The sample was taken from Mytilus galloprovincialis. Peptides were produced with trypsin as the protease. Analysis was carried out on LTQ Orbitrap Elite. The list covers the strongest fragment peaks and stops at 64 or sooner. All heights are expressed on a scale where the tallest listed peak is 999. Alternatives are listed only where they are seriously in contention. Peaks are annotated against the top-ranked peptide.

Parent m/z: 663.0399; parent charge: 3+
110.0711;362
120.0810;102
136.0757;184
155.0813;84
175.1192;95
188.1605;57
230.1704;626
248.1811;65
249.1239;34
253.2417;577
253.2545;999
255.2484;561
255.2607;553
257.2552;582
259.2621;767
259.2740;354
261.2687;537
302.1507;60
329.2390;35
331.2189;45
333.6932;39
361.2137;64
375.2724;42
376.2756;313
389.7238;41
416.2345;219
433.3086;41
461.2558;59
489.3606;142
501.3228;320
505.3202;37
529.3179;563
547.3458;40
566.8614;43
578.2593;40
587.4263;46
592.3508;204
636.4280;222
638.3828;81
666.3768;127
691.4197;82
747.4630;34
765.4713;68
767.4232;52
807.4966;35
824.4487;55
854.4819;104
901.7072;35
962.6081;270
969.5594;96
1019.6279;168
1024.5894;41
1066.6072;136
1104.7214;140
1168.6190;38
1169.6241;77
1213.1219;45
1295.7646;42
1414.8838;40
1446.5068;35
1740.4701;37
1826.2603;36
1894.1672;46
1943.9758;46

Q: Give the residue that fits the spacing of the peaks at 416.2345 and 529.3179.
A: The step is 113.0834; leucine or isoleucine (L/I) has residue mass 113.0841 and matches it.

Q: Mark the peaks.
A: 376.2756 = y1 +K(tmt); 489.3606 = y2 +I; 636.4280 = y3 +F; 765.4713 = y4 +E; 969.5594 = y6 +GF; 1066.6072 = y7 +P; 416.2345 = b2 +(tmt)-EG; 529.3179 = b3 +L; 666.3768 = b4 +H; 333.6932 = b4²⁺; 767.4232 = b5 +T; 824.4487 = b6 +G; 461.2558 = b7²⁺ +P; 747.4630 = y4-H2O; 331.2189 = a1; 501.3228 = a3; 638.3828 = a4; 302.1507 = int PGF; 578.2593 = int PGFEF; 110.0711 = Imm-H; 120.0810 = Imm-F; 230.1704 = intact tag

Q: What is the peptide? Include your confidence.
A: (tmt)-EGLHTGPPGFEFIK(tmt), 99%
Likely interfering peptide: (tmt)-K(tmt)FLDGIYVSEK(tmt), 3+, precursor 662.74. Ions: 505.3202 = y2; 592.3508 = y3; 691.4197 = y4; 854.4819 = y5; 962.6081 = b4; 1019.6279 = b5; 1024.5894 = y7